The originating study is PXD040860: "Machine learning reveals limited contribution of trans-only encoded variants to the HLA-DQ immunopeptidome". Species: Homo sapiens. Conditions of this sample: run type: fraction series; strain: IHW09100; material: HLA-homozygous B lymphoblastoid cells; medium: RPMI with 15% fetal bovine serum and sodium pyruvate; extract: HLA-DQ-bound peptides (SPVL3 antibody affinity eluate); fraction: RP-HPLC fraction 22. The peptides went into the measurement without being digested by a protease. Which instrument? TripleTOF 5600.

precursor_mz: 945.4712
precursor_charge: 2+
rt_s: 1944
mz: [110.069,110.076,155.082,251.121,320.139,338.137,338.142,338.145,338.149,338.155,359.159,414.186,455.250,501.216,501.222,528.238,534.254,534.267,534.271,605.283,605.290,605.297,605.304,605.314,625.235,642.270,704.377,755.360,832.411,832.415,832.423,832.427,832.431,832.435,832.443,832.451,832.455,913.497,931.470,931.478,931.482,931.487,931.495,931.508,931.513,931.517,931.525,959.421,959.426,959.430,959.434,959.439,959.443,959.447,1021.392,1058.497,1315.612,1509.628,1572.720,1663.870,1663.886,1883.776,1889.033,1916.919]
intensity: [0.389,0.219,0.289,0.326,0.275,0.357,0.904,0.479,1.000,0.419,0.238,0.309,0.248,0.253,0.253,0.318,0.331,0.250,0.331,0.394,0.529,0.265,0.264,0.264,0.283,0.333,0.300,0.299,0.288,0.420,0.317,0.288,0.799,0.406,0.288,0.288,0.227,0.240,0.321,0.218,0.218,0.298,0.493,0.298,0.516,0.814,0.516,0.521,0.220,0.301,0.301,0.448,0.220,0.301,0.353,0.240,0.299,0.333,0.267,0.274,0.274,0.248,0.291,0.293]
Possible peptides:
1. (ac)-AHSPVAVQVPGMQNNIAD | 90%
Modified residues: acetylation on the N-terminus | Monoisotopic mass: 1888.9101 Da | Mass error: +9.4 ppm | Backbone bonds with an ion: 6 of 17 | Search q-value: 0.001 | Protein's organism: Homo sapiens | Measured neutral mass: 1888.928 Da
Matched peaks:
b8: 832.43
b9: 931.50
b3: 338.15
imm. H: 110.07
int. PGMQNN: 642.27
y5-H2O: 528.24
int. PGMQ: 414.19
b7: 704.38
b3-H2O: 320.14
b6: 605.30
b5: 534.27
b9-H2O: 913.50
y10: 1058.50
y9: 959.43